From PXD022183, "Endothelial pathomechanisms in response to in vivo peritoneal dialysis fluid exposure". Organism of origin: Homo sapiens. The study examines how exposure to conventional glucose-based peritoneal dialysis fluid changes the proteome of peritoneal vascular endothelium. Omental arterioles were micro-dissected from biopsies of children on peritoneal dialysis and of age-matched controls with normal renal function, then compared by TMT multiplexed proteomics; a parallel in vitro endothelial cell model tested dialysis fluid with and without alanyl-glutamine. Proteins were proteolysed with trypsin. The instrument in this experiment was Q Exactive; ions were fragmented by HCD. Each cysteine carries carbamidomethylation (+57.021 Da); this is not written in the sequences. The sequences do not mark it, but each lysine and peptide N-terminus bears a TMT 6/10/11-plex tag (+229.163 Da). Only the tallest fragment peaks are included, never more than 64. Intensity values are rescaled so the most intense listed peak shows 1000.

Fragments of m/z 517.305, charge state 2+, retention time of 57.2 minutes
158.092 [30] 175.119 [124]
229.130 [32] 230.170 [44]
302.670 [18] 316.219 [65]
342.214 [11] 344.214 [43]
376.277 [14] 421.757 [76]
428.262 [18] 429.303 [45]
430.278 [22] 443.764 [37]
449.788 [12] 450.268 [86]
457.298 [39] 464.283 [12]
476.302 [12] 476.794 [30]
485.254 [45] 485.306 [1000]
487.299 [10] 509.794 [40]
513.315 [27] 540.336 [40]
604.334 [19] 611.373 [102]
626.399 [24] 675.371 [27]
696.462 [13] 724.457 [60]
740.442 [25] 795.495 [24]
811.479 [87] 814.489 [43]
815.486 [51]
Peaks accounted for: y1 175.12, y4 430.28, b1 344.21, b2 457.30, b3 604.33, b4 675.37, y1-NH3 158.09, y2-NH3 229.13, y3-NH3 342.21, y5-CH4SO 513.32, y6-CH4SO 626.40, b3-CH4SO 540.34, b4-CH4SO 611.37, b5-CH4SO 724.46, b6-CH4SO 795.50, a1 316.22, a2 429.30, precursor-CH4SO(2+) 485.31, tag ion 230.17
Proposed peptide: NLM(+15.99)ALAR (99%)
Molecular formula: C41[13C]4H81N12[15N]O12S
Calculated monoisotopic mass: 1032.5953 Da
Bond coverage: 5 of 6
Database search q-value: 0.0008
From protein: Synaptic vesicle membrane protein VAT-1 homolog (VAT1, Q99536)
Precursor neutral mass: 1032.595 Da